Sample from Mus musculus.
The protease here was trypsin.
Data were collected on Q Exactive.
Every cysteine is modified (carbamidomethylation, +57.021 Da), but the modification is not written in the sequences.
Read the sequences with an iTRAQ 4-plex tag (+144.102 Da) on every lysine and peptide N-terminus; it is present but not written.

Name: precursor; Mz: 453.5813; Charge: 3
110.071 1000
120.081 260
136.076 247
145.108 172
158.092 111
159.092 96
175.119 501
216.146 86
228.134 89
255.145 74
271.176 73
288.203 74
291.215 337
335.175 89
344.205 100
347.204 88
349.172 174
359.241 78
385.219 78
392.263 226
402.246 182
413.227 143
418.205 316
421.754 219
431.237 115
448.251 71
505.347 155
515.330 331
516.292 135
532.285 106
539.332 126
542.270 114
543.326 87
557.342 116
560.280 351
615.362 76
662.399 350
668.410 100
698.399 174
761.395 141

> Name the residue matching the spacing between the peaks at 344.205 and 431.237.
Between the peaks lies a gap of 87.032, matching serine (S), for which the residue mass is 87.032.

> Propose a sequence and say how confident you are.
1) AQSEHFINLR, firm

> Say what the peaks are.
110.071  imm. H
120.081  imm. F
145.108  cleaved tag
158.092  y1-NH3
175.119  y1
216.146  b1
228.134  int(IN)
271.176  y2-NH3
288.203  y2
344.205  b2
349.172  b5++
385.219  y3-NH3
402.246  y3
413.227  b3-H2O
431.237  b3
515.330  y4
532.285  a4
542.270  b4-H2O
560.280  b4
662.399  y5

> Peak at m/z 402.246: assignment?
m/z 402.246 represents y3, namely the last 3 residues (NLR), charge 1+.

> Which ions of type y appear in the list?
y1, y2, y3, y4 and y5.

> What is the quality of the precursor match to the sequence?
Using the theoretical m/z of 453.5814, one obtains an error of -0.3 ppm.

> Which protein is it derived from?
Calpain-1 catalytic subunit (Capn1, O35350), residues 471 to 480.